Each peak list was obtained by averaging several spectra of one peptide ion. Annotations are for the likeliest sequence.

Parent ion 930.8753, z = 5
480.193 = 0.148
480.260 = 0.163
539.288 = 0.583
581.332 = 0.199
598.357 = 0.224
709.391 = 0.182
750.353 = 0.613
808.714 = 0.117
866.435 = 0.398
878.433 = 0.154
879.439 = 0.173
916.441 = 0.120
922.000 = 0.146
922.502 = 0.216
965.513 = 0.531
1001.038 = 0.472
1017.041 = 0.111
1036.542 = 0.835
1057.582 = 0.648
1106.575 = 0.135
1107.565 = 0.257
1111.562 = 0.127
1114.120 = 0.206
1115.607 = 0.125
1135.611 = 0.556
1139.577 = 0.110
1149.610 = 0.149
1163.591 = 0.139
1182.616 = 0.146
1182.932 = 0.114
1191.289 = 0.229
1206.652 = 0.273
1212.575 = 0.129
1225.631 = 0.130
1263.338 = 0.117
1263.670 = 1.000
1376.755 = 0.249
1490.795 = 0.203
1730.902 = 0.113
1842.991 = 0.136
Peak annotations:
- y6, 750.353
- y9, 1107.565
- y17²⁺, 965.513
- y18²⁺, 1001.038
- y19²⁺, 1057.582
- y20²⁺, 1114.120
- y21²⁺, 1149.610
- y22²⁺, 1206.652
- b23²⁺, 1212.575
- b36³⁺, 1263.338
- b9-H2O, 916.441
- b17-H2O²⁺, 866.435
Best candidate: FTGAN(deam)TLEVEGEN(deam)GKTVINFDNAIIAAGSRPIQLPFIPHEDPR 30%; FTGANTLEVEGEN(deam)GKTVIN(deam)FDNAIIAAGSRPIQLPFIPHEDPR 15%; FTGAN(deam)TLEVEGENGKTVIN(deam)FDNAIIAAGSRPIQLPFIPHEDPR 5%
The peaks do not settle the modification site.

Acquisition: The sample was sourced from Escherichia coli. Fragmentation used: HCD.